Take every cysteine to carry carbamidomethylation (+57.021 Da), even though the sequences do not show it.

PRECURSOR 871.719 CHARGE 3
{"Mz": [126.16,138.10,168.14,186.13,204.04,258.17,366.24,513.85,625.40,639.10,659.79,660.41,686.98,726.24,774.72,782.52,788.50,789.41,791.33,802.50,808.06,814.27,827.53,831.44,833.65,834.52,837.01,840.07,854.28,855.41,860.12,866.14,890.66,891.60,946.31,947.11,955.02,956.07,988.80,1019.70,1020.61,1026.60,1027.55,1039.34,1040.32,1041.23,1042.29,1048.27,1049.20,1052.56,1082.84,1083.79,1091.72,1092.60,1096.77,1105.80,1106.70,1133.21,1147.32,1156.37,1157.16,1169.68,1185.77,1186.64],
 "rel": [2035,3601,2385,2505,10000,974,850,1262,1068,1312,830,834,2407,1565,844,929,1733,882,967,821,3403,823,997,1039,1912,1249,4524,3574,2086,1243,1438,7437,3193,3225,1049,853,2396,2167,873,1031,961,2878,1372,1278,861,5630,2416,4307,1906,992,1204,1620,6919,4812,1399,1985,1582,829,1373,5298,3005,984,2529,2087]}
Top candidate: SSQESGEETGSQENHPQESKGQPR
Confidence in the match: 0.90
Other possibilities: none close
PTMs: none | Formula: C102H161N35O46 | Explained intensity: 30% | Source protein: Secretogranin-1 (CHGB, P05060) | Organism: Homo sapiens | Neutral mass: 2612.135 Da | Order not fixed by the main ion series: S1-Q3, G10-N14, P16-R24
Labelled peaks:
- y9, 1026.60
- y9 2+, 513.85
- y15 2+, 840.07
- y16 2+, 890.66
- y17 2+, 955.02
- y18 2+, 1019.70
- y19 2+, 1048.27
- y20 2+, 1091.72
- y21 2+, 1156.37
- b14 2+, 726.24
- b13-H2O 2+, 659.79
- p-H2O 3+, 866.14
- y9 isotope, 1027.55

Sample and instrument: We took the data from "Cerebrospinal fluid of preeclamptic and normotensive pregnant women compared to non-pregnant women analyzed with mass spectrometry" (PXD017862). Source species: Homo sapiens. Sample details: material: cerebrospinal fluid; clinical group: preeclampsia. For digestion, trypsin was used. The instrument in this experiment was Orbitrap Fusion Lumos. Fragment m/z values are accurate only to about 0.5.